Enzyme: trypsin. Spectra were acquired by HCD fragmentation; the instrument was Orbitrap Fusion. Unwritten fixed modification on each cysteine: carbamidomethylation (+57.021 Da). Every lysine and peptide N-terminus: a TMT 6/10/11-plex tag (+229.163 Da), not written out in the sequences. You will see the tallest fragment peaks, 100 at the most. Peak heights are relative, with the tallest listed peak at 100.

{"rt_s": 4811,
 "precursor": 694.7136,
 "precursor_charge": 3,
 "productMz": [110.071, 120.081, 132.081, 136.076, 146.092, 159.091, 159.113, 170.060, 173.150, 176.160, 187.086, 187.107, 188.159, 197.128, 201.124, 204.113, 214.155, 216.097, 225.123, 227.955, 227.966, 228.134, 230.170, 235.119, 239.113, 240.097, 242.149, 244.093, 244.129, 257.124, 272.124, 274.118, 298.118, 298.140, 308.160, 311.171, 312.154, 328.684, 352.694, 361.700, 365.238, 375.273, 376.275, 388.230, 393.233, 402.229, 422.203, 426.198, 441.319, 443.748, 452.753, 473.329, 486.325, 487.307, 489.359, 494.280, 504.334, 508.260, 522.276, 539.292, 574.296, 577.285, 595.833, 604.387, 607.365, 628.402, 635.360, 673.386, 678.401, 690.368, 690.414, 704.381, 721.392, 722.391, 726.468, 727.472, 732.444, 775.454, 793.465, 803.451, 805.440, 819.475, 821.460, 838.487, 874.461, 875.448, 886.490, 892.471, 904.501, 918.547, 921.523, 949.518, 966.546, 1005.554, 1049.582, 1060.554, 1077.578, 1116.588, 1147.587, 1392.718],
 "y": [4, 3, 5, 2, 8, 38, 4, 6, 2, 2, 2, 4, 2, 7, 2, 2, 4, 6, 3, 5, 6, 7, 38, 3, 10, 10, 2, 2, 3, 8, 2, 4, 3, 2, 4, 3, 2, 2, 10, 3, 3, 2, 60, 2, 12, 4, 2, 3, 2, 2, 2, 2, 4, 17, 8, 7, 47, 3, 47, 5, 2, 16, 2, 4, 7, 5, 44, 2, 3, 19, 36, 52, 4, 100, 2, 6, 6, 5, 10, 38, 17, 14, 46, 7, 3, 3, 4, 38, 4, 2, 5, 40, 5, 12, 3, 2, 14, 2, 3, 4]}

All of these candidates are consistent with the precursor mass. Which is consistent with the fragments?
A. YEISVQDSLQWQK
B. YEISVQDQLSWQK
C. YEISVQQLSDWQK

C: YEISVQQLSDWQK.

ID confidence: high
Explained peaks: {"y1+ +K": 376.275, "y2+ +Q": 504.334, "y3+ +W": 690.414, "y4+ +D": 805.440, "y5+ +S": 892.471, "y6+ +L": 1005.554, "b1+ +Y": 393.233, "b2+ +E": 522.276, "b3+ +I": 635.360, "b4+ +S": 722.391, "b5+ +V": 821.460, "b6+ +Q": 949.518, "b7+ +Q": 1077.578, "b10+ +LSD": 1392.718, "y2-H2O+": 486.325, "y2-NH3+": 487.307, "y3-NH3+": 673.386, "y5-H2O+": 874.461, "y5-NH3+": 875.448, "y7-NH3+": 1116.588, "b4-H2O+": 704.381, "b5-H2O+": 803.451, "b7-NH3+": 1060.554, "a1+": 365.238, "a2+": 494.280, "a3+": 607.365, "a5+": 793.465, "a6+": 921.523, "a7+": 1049.582, "int. SV-CO": 159.113, "int. SV": 187.107, "int. IS": 201.124, "int. QL-CO": 214.155, "int. VQ": 228.134, "int. QL": 242.149, "int. QQ": 257.124, "immonium Y": 136.076, "immonium W": 159.091, "intact tag": 230.170}